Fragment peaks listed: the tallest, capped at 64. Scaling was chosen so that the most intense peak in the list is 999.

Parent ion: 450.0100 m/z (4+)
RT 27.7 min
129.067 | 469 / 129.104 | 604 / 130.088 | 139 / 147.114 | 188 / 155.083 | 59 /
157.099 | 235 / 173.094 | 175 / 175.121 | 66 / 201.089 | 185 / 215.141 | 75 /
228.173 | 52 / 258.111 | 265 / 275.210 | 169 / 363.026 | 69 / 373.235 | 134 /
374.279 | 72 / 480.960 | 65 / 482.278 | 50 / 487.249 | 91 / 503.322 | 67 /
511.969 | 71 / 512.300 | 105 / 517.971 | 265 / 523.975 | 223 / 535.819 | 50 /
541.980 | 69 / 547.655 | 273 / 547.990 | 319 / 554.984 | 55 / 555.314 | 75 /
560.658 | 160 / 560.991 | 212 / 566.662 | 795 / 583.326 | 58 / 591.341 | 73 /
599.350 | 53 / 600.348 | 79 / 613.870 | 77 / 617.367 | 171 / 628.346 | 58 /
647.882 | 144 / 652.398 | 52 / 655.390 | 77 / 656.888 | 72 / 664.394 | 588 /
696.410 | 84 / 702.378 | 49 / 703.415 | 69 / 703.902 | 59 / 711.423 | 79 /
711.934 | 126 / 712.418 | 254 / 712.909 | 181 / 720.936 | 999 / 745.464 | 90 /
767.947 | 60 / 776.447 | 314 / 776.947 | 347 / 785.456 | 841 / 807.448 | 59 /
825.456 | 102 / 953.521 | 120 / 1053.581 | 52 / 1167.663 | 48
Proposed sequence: VGAELTRPLDKNEVKK
Confidence: fairly high
Next best: none close
Calculated monoisotopic mass: 1796.0156 Da
Bonds covered: 13 of 15
Protein's organism: Homo sapiens
Precursor neutral mass: 1796.011 Da
Annotated peaks: y1 (147.114), y2 (275.210), y3 (374.279), y4 (503.322), y5 (617.367), y6 (745.464), y6²⁺ (373.235), y9²⁺ (535.819), y10²⁺ (613.870), y11²⁺ (664.394), y12²⁺ (720.936), y12³⁺ (480.960), y13²⁺ (785.456), y13³⁺ (523.975), y14³⁺ (547.655), y15³⁺ (566.662), b2 (157.099), y1-NH3 (130.088), y5-H2O (599.350), y11-H2O²⁺ (655.390), y12-H2O²⁺ (711.934), y12-NH3²⁺ (712.418), y13-H2O²⁺ (776.447), y13-NH3²⁺ (776.947), b8-NH3 (807.448), a2 (129.104), int(GA) (129.067), int(AE-CO) (173.094), int(AE) (201.089), int(LT) (215.141), int(VK) (228.173), int(GAE) (258.111), int(RPLD) (482.278), y14³⁺ isotope (547.990)

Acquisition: Material from Homo sapiens was analysed. Method used for fragmentation: HCD.